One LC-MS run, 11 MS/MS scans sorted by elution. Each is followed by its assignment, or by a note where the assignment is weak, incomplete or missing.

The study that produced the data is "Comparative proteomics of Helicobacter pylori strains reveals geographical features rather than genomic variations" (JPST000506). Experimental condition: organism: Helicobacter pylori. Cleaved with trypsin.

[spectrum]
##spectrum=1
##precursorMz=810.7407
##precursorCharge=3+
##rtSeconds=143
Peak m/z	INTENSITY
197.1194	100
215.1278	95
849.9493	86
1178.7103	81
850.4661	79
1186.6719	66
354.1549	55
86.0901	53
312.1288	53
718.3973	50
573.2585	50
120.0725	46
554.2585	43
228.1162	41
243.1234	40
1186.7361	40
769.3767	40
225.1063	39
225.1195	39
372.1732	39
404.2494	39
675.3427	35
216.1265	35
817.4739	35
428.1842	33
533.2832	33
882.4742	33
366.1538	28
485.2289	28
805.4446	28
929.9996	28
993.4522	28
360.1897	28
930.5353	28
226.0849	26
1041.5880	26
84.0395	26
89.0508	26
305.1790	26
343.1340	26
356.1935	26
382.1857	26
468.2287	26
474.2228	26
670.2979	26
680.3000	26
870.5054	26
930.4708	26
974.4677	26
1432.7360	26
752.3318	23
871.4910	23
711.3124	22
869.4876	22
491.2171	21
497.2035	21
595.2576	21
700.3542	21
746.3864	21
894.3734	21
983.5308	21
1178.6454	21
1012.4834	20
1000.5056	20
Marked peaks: 305.1790 y3 +ASK; 404.2494 y4 +V; 533.2832 y5 +E; 718.3973 y6 +K(cam); 817.4739 y7 +V; 930.5353 y8 +L; 1186.6719 y11 +GAQ; 849.9493 y16++; 372.1732 b3 +EIE; 1041.5880 y9-NH3; 225.1195 b2-H2O
Proposed sequence: EIELSC(cam)PVANMGAQLVK(cam)EVASK
Estimated confidence: very low

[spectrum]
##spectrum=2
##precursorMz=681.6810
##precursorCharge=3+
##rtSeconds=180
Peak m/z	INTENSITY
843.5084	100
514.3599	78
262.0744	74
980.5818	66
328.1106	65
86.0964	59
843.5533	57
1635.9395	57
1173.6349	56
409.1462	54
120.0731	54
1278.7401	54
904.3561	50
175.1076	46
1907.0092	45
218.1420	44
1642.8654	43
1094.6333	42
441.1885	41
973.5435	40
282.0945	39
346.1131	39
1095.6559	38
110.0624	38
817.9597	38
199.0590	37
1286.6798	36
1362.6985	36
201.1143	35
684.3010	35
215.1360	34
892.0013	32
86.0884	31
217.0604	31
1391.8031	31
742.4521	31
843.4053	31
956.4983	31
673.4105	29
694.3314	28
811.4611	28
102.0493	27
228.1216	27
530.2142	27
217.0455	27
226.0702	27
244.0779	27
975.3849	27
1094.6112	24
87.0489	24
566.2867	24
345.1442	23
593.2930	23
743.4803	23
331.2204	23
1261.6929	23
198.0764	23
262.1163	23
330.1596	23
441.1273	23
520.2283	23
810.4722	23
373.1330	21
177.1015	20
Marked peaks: -
Proposed sequence: no peptide assigned

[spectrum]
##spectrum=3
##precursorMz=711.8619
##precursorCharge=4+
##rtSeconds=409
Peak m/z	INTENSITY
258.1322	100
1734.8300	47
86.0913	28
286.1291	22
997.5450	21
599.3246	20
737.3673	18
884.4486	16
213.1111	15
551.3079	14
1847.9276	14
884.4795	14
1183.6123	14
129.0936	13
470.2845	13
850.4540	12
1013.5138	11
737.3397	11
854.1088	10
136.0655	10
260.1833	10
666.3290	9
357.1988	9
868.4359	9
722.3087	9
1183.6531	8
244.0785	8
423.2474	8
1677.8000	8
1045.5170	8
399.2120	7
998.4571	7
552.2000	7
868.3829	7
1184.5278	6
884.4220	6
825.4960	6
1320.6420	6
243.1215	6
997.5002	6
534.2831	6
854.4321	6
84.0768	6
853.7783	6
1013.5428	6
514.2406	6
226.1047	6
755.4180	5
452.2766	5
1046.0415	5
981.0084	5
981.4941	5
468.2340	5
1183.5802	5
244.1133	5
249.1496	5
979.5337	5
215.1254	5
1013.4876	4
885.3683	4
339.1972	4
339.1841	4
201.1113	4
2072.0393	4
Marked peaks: 423.2474 y3 +YIK; 551.3079 y4 +Q; 666.3290 y5 +D; 737.3673 y6 +A; 850.4540 y7 +L; 1013.5428 y8 +Y; 1183.6531 y10 +GL; 1677.8000 y14; 1734.8300 y15 +G; 1847.9276 y16 +I; 981.0084 y17++ +L; 1045.5170 y18++ +E; 853.7783 y22+++; 399.2120 b3 +(cam)-DIL; 514.2406 b4 +D; 755.4180 b6 +KI; 884.4795 b7 +E; 997.5450 b8 +L; 534.2831 y4-NH3; 2072.0393 y18-H2O; 979.5337 b8-H2O; 1046.0415 b18-NH3++; 854.1088 y22+++ 13C
Proposed sequence: (cam)-DILDKIELIGNENHGLYLADQYIK
Estimated confidence: low

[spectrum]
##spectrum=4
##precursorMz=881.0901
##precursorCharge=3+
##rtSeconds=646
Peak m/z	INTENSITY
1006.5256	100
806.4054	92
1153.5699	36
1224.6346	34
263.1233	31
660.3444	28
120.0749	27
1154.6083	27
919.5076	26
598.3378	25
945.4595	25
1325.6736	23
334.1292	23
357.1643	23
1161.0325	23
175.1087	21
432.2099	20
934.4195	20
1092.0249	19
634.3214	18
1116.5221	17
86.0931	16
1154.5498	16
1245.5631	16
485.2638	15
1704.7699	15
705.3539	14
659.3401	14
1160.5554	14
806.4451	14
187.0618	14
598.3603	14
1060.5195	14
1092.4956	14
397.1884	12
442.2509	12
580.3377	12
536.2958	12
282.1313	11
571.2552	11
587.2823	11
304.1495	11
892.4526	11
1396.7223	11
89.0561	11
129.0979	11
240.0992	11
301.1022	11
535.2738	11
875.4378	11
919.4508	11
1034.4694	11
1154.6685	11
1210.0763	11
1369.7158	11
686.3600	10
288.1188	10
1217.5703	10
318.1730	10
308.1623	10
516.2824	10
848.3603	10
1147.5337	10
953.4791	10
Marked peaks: 432.2099 y3 +QER; 659.3401 y5 +NI; 806.4054 y6 +F; 919.5076 y7 +L; 1006.5256 y8 +S; 1153.5699 y9 +F; 1224.6346 y10 +A; 1325.6736 y11 +T; 1396.7223 y12 +A; 485.2638 b5; 598.3603 b6 +I; 945.4595 b9 +SME; 1116.5221 b11 +NG; 1245.5631 b12 +E; 580.3377 b6-H2O; 1704.7699 b17-H2O; 1160.5554 b22-H2O++; 1161.0325 b22-NH3++; 1217.5703 a12; 86.0931 imm. L/I
Proposed sequence: KN(deam)GALISMENGEATAFSLFNIQER
Estimated confidence: high
Molecular formula: C114H181N31O39S
Source protein: Large ribosomal subunit assembly factor BipA (bipA, O25225)
Protein's organism: Helicobacter pylori

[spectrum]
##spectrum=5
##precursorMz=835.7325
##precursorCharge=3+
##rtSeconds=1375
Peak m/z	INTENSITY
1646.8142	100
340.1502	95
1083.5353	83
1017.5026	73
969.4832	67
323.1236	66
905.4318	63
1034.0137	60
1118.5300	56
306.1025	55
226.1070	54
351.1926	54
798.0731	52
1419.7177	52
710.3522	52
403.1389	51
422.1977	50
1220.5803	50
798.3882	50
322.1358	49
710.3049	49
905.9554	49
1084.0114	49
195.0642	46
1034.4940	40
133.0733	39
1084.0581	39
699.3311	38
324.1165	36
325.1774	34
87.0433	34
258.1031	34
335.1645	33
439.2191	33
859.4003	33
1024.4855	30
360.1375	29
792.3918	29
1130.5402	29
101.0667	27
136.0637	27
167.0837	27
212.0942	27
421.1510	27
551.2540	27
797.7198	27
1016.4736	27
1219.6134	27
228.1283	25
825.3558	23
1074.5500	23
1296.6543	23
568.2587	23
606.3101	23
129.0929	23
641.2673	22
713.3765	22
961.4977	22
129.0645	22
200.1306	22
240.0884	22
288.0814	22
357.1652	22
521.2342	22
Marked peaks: 1017.5026 y8; 1118.5300 y9 +T; 1419.7177 y12 +SLT; 710.3522 y12++; 1646.8142 y14 +LN; 969.4832 y16++ +QY; 1034.0137 y17++ +E; 1083.5353 y18++ +V; 859.4003 b7; 1074.5500 y18-H2O++; 422.1977 b4-NH3; 551.2540 b5-NH3; 360.1375 C(cam)QA internal
Proposed sequence: NPQVEQYLNSLTTH(cam)LC(cam)QAFGK
Estimated confidence: very low

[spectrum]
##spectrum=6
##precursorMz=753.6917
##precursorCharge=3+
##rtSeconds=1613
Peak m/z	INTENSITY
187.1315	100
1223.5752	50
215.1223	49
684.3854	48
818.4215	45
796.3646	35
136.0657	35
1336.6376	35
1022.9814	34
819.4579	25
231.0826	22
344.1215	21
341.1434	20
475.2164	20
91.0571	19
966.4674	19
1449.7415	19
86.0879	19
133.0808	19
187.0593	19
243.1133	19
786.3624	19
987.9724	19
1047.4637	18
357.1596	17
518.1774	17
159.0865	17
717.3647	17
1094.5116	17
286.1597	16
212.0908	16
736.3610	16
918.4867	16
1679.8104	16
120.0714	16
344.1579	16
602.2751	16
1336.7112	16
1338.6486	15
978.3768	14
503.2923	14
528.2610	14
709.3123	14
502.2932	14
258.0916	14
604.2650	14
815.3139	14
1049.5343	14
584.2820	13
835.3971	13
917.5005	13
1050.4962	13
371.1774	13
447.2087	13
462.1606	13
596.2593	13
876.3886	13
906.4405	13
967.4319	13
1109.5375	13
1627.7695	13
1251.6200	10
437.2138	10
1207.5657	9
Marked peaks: 602.2751 y4; 796.3646 y5 +H(cam); 966.4674 y7 +GI; 1094.5116 y8 +Q; 1223.5752 y9 +E; 1336.6376 y10 +I; 1449.7415 y11 +L; 1679.8104 y13 +TE; 1022.9814 y16++ +AYM; 584.2820 y4-H2O; 475.2164 y7-NH3++; 437.2138 IH(cam)E internal
Proposed sequence: TLAYMTELIEQGIH(cam)EYYK
Estimated confidence: low
Runners-up: TLAYMTEIIEQGIH(cam)EYYK - very low
The sequence fits with Ile and with Leu.

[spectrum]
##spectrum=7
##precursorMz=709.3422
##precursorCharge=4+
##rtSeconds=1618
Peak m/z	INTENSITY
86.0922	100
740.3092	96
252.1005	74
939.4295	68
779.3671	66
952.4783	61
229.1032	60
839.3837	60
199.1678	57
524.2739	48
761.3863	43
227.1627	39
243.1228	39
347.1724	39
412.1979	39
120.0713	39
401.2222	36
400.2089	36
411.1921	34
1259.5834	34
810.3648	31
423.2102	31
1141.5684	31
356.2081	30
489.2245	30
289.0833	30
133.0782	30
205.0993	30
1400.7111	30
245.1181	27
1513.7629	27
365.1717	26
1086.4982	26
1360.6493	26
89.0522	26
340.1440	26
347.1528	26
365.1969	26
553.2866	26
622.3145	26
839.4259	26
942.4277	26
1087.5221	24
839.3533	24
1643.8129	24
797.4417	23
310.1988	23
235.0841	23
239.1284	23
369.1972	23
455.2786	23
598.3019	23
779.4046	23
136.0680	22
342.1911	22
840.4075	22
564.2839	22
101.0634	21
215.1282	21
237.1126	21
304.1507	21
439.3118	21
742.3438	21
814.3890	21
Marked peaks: 939.4295 y9; 1086.4982 y10 +F; 365.1969 b3 +HNI; 952.4783 b8; 839.4259 b16++; 235.0841 b2-NH3; 304.1507 b5-H2O++; 411.1921 b7-H2O++
Proposed sequence: HNIPYDVLPGANALTTAFCASGFLEGR
Estimated confidence: low

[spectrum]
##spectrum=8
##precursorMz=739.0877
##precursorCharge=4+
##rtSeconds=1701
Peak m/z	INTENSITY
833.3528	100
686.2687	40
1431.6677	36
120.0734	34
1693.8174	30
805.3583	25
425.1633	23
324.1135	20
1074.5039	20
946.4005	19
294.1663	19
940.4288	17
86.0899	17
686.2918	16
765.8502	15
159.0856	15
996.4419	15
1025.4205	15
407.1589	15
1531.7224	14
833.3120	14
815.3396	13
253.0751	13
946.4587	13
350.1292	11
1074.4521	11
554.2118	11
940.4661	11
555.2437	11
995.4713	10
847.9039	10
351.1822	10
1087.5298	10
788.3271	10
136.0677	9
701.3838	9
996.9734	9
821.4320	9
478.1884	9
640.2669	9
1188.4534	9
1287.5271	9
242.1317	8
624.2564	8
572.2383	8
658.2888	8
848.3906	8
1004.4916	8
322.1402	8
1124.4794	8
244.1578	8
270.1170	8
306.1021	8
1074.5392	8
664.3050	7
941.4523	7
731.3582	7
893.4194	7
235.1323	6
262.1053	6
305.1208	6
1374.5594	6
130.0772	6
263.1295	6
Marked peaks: 821.4320 y6; 1087.5298 y8 +HE; 1431.6677 y11 +SEQ; 1693.8174 y13 +YV; 940.4288 y14++ +W; 1004.4916 y15++ +Q; 572.2383 b5; 686.2918 b6 +N; 833.3528 b7 +F; 946.4587 b8 +L; 1074.5039 b9 +Q; 805.3583 b13++; 664.3050 y10-NH3++; 995.4713 y15-H2O++; 407.1589 b4-H2O; 815.3396 b7-H2O; 658.2888 a6
Proposed sequence: DHATFNFLQWYVSEQHEE(cam)EVLFK
Estimated confidence: very low
Runners-up: DHATFNFLQWYVSEQHEEE(cam)VLFK - very low; DHATFNFLQWYVSEQHEEEVLFK(cam) - very low
Positional isomers that this scan does not fully resolve.

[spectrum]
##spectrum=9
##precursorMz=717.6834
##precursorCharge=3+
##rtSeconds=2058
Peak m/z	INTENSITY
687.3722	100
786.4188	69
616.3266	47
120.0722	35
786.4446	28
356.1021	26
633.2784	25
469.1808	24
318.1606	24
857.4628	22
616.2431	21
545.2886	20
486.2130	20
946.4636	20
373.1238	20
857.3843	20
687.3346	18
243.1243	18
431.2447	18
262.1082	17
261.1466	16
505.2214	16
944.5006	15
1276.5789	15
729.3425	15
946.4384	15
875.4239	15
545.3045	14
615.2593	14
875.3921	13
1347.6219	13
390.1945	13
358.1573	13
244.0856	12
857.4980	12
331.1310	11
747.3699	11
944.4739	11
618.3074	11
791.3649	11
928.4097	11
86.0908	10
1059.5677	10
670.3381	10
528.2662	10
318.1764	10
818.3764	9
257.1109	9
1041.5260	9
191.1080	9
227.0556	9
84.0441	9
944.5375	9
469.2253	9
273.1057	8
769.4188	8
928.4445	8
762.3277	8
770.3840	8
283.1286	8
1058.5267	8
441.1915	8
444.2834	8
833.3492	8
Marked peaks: 318.1764 y3 +GNK; 545.3045 y5 +NI; 687.3722 y7 +AA; 786.4446 y8 +V; 857.4980 y9 +A; 944.5006 y10 +S; 486.2130 b4; 633.2784 b5 +F; 875.4239 b7 +LE; 946.4636 b8 +A; 769.4188 y8-NH3; 1041.5260 y11-NH3; 356.1021 b3-NH3; 729.3425 b6-NH3; 928.4445 b8-H2O; 1276.5789 b11-H2O; 1347.6219 b12-H2O; 358.1573 DEL internal; 84.0441 imm. E-H2O
Proposed sequence: QDELFLEAFNSAVAANIGNK
Estimated confidence: moderate

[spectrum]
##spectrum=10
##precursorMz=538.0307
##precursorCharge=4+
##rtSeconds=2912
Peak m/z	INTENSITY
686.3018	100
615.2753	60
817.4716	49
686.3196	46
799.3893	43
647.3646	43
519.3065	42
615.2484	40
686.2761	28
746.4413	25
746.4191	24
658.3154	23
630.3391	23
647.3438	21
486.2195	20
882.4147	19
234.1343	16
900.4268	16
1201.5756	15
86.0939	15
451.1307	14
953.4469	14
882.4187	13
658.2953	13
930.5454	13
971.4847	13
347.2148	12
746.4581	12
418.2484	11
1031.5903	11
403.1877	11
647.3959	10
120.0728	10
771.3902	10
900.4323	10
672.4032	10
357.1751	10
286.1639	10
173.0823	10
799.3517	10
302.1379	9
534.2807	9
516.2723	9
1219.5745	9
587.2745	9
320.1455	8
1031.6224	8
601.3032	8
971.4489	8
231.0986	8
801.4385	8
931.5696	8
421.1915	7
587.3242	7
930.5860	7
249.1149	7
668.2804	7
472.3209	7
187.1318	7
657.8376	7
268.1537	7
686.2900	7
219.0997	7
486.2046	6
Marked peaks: -
Proposed sequence: unassigned

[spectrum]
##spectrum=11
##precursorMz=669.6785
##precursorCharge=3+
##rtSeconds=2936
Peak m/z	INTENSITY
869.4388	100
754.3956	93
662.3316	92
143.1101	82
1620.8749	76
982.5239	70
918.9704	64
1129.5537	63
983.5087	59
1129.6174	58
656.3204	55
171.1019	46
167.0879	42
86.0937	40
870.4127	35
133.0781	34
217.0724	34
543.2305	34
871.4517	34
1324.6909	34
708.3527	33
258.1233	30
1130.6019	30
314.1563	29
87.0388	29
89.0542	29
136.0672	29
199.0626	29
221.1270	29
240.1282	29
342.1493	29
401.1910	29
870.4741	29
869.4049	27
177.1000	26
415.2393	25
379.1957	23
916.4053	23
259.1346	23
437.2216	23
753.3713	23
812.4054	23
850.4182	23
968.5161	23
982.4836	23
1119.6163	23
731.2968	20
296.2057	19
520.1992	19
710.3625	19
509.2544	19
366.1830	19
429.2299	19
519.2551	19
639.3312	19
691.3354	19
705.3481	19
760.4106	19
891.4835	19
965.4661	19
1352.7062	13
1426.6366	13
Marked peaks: 543.2305 y4; 656.3204 y5 +L; 812.4054 y7 +GV; 869.4388 y8 +G; 982.5239 y9 +L; 662.3316 y11++ +H(cam)F; 754.3956 y13++ +AL; 1620.8749 y14 +L; 918.9704 y16++ +SE; 366.1830 y3-NH3; 710.3625 y12-NH3++; 240.1282 b3-H2O; 86.0937 imm. L/I
Proposed sequence: GLSELALH(cam)FLGGVLC(cam)HAR
Estimated confidence: low